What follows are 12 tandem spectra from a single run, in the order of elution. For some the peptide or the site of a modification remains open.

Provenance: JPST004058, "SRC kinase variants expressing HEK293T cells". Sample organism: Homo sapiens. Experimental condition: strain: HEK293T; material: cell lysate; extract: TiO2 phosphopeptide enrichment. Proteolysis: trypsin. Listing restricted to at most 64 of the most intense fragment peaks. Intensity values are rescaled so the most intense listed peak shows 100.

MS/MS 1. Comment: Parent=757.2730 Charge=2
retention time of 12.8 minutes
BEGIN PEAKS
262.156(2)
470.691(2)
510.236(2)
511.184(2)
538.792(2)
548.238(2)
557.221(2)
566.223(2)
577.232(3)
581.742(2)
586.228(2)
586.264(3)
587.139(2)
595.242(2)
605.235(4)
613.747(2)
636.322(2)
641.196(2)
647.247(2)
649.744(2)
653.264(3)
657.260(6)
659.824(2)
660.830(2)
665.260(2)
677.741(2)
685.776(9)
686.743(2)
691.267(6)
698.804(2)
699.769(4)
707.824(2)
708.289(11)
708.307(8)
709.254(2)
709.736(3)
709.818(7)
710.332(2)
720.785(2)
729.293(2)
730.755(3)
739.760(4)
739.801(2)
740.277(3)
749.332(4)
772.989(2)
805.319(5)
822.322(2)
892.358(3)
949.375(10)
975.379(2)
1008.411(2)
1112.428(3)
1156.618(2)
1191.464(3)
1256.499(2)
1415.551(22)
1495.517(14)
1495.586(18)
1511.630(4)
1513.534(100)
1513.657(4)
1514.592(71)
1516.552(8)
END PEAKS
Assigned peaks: 605.235 (y10(2+)); 665.260 (y11-NH3(2+)); 708.289 (parent-H3PO4(2+)); 822.322 (y7); 1008.411 (y8); 1191.464 (y10-H2O); 1513.534 (parent)
First choice: S(+79.97)HNSWENSDDSR
Match probability: 0.50
Lower-ranked matches: SHNS(+79.97)WENSDDSR, probability 0.35
Protein match: Echinoderm microtubule-associated protein-like 4 (EML4, Q9HC35) | Observed mass: 1512.531 Da

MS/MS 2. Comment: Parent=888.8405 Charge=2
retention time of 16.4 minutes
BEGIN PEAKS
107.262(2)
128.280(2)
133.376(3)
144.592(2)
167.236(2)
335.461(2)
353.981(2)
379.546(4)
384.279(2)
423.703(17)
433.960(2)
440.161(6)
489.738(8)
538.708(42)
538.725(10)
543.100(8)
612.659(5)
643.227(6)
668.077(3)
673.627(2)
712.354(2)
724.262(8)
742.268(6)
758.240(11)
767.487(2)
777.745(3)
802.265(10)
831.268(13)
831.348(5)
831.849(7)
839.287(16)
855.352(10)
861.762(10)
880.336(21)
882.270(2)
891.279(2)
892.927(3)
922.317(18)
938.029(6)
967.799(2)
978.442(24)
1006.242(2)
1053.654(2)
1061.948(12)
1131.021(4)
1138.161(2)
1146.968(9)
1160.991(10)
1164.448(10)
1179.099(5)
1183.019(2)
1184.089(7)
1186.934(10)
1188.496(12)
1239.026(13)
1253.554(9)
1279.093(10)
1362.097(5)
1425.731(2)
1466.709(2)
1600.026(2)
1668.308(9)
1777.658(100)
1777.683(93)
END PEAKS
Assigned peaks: 724.262 (b6-H2O); 742.268 (b6); 855.352 (b7); 880.336 (parent-NH3(2+)); 922.317 (y7); 1164.448 (y9)
First choice: S(+79.97)RSTTELDDY(+79.97)STNK
Match probability: 0.35
Lower-ranked matches: SRS(+79.97)TTELDDY(+79.97)STNK, probability 0.10; SRST(+79.97)TELDDY(+79.97)STNK, probability 0.05; something else, probability 0.50
Observed mass: 1775.666 Da

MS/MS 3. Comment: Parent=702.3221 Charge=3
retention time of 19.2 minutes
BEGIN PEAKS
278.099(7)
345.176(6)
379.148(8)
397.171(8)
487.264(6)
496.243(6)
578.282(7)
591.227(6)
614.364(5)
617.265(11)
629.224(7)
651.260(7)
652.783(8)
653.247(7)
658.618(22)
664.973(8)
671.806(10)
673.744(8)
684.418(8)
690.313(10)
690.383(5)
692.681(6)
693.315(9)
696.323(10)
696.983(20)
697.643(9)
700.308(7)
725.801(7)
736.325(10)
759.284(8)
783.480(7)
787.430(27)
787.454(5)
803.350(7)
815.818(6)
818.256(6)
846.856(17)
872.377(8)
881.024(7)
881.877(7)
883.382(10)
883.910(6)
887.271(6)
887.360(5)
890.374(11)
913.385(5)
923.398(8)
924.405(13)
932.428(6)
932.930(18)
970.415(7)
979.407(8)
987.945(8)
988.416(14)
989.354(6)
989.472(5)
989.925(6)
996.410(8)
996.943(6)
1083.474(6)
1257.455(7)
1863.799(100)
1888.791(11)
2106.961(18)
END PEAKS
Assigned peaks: 345.176 (y3-NH3); 671.806 (y11-H2O(2+)); 690.383 (y6); 736.325 (y12-H2O(2+)); 787.430 (y7); 872.377 (b15(2+)); 881.877 (y15(2+)); 923.398 (y16-H2O(2+)); 1863.799 (y16)
First choice: LQTASDESY(+79.97)KDPTNIQSK
Match probability: 0.85
Lower-ranked matches: something else, probability 0.15
Molecular formula: C85H138N23O37P | Precursor mass error: +3.9 ppm | Protein match: Spectrin alpha chain, non-erythrocytic 1 (SPTAN1, Q13813) | Observed mass: 2103.944 Da

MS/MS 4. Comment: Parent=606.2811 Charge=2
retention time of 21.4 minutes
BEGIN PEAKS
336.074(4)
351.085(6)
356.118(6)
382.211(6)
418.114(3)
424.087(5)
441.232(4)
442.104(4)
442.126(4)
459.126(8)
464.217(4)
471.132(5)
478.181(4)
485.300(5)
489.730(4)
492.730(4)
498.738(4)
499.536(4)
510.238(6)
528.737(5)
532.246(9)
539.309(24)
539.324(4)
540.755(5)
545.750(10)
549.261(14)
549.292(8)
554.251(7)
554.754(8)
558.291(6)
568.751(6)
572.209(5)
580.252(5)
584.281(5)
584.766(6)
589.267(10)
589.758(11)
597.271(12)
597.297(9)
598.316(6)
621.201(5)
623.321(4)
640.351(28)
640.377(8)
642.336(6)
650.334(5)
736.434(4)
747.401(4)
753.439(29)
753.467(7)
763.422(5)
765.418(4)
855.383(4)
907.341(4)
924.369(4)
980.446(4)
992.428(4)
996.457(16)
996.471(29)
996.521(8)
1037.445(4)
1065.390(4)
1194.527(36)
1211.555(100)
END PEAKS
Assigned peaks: 442.104 (b3-NH3); 459.126 (b3); 489.730 (y7-H2O(2+)); 498.738 (y7(2+)); 539.309 (y4); 540.755 (y8-NH3(2+)); 549.261 (y8(2+)); 572.209 (b4); 597.271 (parent-H2O(2+)); 623.321 (y5-NH3); 640.351 (y5); 753.439 (y6); 907.341 (b7-NH3); 924.369 (b7); 996.471 (y7); 1037.445 (b8); 1211.555 (parent)
First choice: NTY(+79.97)LTNHLR
Match probability: 0.99
Molecular formula: C49H79N16O18P | Precursor mass error: -1.6 ppm | Protein match: Zinc finger protein 697 (ZNF697, Q5TEC3) | Observed mass: 1210.548 Da

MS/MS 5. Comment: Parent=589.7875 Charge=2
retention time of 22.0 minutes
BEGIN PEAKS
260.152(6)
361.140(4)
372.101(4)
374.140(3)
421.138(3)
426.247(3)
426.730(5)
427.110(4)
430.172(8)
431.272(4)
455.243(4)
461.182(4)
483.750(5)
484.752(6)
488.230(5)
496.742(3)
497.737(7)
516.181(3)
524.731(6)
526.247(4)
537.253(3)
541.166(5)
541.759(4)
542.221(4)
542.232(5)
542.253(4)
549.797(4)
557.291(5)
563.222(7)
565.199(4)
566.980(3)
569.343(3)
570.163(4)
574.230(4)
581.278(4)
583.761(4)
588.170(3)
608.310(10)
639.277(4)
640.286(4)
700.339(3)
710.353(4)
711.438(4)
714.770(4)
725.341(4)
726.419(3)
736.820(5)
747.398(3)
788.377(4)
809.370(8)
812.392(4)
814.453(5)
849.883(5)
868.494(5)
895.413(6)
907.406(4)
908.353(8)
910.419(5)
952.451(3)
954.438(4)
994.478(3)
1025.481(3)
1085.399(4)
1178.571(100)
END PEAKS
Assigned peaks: 581.278 (parent-NH3(2+)); 725.341 (y5); 907.406 (b7); 1178.571 (parent)
First choice: RAPEPLY(+79.97)PR
Match probability: 0.90
Molecular formula: C50H80N15O16P | Precursor mass error: -3.4 ppm | Protein match: DnaJ homolog subfamily B member 5 (DNAJB5, O75953) | Observed mass: 1177.560 Da

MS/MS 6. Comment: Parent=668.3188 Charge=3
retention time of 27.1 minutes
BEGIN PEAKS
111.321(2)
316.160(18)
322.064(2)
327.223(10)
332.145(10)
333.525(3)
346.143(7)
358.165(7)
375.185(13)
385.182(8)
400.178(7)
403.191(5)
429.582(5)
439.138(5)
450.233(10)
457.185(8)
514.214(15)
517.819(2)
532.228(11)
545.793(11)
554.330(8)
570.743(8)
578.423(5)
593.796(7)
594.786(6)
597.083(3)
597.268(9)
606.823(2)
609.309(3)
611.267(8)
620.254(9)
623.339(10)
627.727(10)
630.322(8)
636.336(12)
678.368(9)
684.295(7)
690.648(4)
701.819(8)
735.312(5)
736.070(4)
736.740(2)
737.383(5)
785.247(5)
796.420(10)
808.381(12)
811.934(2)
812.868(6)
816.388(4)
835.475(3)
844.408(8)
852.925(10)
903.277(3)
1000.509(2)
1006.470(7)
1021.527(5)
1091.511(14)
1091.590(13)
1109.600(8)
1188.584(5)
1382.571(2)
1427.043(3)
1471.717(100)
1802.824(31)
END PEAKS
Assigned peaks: 514.214 (b5-H2O); 532.228 (b5); 545.793 (y11-H3PO4(2+)); 594.786 (y11(2+)); 611.267 (b6-H2O); 636.336 (y6-H3PO4); 835.475 (y8-H3PO4); 844.408 (y16(2+)); 852.925 (y17-H3PO4(2+)); 1091.511 (y10); 1188.584 (y11); 1471.717 (y14); 1802.824 (y17)
First choice: SLDSEPSVPSAAKPPS(+79.97)PEK
Match probability: 0.90
Molecular formula: C83H136N21O34P | Precursor mass error: +2.5 ppm | Protein match: Pogo transposable element with ZNF domain (POGZ, Q7Z3K3) | Observed mass: 2001.935 Da

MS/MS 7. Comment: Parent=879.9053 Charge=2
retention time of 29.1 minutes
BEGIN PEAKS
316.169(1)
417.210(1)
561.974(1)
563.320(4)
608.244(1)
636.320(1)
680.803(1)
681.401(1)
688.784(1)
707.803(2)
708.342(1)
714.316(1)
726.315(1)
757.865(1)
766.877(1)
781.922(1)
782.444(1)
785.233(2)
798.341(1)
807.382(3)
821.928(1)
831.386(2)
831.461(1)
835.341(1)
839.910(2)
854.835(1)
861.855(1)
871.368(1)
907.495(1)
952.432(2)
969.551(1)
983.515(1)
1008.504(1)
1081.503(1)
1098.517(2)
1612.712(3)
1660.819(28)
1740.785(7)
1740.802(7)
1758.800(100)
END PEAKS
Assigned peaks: 563.320 (y5); 688.784 (b11-H2O(2+)); 726.315 (y6-H2O); 757.865 (b13-H3PO4(2+)); 798.341 (b13-NH3(2+)); 807.382 (b6); 952.432 (y8); 1098.517 (b9-H3PO4); 1612.712 (b13); 1758.800 (parent)
First choice: RLS(+79.97)EQLAHT(+79.97)PTAFK
Match probability: 0.60
Lower-ranked matches: something else, probability 0.40
Observed mass: 1757.796 Da

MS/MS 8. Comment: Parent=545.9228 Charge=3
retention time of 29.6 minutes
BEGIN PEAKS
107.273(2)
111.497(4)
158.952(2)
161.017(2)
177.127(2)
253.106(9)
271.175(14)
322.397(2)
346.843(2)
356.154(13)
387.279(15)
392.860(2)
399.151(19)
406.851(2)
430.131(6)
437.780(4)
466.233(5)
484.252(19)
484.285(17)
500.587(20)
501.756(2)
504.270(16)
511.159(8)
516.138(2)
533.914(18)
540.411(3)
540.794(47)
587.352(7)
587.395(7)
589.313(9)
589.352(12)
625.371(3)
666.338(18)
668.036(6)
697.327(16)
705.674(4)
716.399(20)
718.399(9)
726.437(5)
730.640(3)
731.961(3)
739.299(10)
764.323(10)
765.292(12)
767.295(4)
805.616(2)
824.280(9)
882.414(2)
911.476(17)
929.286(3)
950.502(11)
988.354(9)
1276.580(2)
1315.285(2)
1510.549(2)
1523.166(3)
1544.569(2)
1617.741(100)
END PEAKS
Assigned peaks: 271.175 (y2-NH3); 484.252 (y9(2+)); 540.794 (y10(2+)); 587.352 (y5); 716.399 (y6); 765.292 (b7-H2O)
First choice: QPSY(+79.97)IGGHEGLELR
Match probability: 0.80
Lower-ranked matches: QPS(+79.97)YIGGHEGLELR, probability 0.10
Protein match: Chromodomain-helicase-DNA-binding protein 1 (CHD1, O14646) | Observed mass: 1634.747 Da

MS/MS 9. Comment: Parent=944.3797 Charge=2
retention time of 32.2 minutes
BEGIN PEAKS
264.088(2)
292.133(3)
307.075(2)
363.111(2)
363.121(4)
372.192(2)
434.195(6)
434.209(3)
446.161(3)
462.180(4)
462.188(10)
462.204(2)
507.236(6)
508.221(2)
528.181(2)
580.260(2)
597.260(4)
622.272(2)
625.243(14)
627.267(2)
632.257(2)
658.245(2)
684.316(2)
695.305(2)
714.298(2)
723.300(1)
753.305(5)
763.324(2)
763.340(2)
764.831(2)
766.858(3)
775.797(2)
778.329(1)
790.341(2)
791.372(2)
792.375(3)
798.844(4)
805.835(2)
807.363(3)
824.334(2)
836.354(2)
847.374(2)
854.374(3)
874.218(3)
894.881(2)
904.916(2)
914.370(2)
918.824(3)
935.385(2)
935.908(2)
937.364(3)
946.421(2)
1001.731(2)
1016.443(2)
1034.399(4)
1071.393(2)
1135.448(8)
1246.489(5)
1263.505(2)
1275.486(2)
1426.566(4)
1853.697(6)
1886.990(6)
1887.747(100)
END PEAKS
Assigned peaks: 363.111 (b3); 462.188 (b4); 528.181 (internal Y(+79.97)VNA); 625.243 (b5); 632.257 (y10(2+)); 753.305 (b6); 763.324 (y12(2+)); 791.372 (y7); 798.844 (y13(2+)); 1034.399 (y8); 1135.448 (y9); 1246.489 (y10-NH3); 1263.505 (y10); 1426.566 (y11); 1887.747 (parent)
First choice: C(+57.02)MAVYQTY(+79.97)VNAMNDK
Match probability: 0.99
Molecular formula: C76H119N20O28PS3 | Precursor mass error: +2.4 ppm | Protein match: Cleavage and polyadenylation specificity factor subunit 3 (CPSF3, Q9UKF6) | Observed mass: 1886.745 Da

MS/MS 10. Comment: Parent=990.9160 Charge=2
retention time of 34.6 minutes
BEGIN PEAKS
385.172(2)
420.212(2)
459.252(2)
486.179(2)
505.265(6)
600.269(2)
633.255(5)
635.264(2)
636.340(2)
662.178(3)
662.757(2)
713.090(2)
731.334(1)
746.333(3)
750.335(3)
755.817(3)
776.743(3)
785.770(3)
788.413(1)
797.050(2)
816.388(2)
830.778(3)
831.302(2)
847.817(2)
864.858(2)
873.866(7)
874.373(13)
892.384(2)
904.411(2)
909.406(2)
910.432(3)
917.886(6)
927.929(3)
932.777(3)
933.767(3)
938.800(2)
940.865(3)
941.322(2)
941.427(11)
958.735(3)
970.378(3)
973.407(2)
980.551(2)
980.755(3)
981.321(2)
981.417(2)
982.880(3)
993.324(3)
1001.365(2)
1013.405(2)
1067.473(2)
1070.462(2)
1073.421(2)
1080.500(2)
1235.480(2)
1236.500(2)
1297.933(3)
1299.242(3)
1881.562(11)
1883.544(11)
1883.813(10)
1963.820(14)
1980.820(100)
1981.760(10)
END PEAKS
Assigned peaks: 633.255 (b6); 746.333 (b7); 816.388 (y8-H3PO4); 864.858 (y16-H2O(2+)); 873.866 (y16(2+)); 874.373 (y16(2+) isotope); 909.406 (b8); 1067.473 (b10); 1235.480 (y11); 1980.820 (parent)
First choice: FSPDGELYASGS(+79.97)EDGTLR
Match probability: 0.55
Lower-ranked matches: FSPDGELYASGSEDGT(+79.97)LR, probability 0.30; something else, probability 0.15
Protein match: Serine-threonine kinase receptor-associated protein (STRAP, Q9Y3F4) | Observed mass: 1979.817 Da

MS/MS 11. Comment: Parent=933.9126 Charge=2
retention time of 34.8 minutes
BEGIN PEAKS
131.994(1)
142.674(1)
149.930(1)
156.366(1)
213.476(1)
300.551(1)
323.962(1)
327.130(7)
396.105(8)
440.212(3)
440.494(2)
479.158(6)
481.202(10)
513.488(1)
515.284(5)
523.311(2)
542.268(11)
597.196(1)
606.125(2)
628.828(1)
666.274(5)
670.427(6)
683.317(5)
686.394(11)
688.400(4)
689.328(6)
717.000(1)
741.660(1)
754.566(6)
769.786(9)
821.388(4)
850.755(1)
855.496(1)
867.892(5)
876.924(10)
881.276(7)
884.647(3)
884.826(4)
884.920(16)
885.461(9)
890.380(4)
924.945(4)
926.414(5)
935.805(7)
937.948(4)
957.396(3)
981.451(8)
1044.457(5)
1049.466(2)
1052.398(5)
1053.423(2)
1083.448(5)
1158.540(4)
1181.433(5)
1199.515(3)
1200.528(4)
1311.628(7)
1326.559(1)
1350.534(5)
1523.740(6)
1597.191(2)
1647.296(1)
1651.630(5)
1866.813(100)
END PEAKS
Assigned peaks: 327.130 (b4); 440.212 (b5); 686.394 (y6); 867.892 (y17-NH3(2+)); 884.920 (parent-H3PO4(2+)); 1052.398 (b11); 1083.448 (b12-H3PO4); 1181.433 (b12); 1326.559 (y12); 1866.813 (parent)
First choice: DPGGITAGS(+79.97)TDEPPMLTK
Match probability: 0.55
Lower-ranked matches: DPGGITAGST(+79.97)DEPPMLTK, probability 0.30; DPGGIT(+79.97)AGSTDEPPMLTK, probability 0.05
Protein match: B-cell CLL/lymphoma 7 protein family member C (BCL7C, Q8WUZ0) | Observed mass: 1865.811 Da

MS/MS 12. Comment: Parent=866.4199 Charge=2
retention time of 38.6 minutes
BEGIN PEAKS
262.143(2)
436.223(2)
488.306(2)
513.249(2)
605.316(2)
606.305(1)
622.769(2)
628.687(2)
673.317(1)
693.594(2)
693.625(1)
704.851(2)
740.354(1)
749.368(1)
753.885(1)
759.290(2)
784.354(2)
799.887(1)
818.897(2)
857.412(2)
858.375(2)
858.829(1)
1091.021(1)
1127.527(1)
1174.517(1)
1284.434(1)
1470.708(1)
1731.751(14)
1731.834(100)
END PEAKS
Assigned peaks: 262.143 (y2); 488.306 (y4); 605.316 (b5); 622.769 (b10(2+)); 740.354 (y12-H2O(2+)); 749.368 (y12(2+)); 784.354 (b13-H2O(2+)); 857.412 (parent-H2O(2+)); 1127.527 (y9); 1470.708 (b12); 1731.834 (parent)
First choice: AYVRDPY(+79.97)ALDLIDK
Match probability: 0.90
Molecular formula: C76H119N18O26P | Precursor mass error: -1.6 ppm | Protein match: Cyclin-dependent kinase 9 (CDK9, P50750) | Observed mass: 1730.825 Da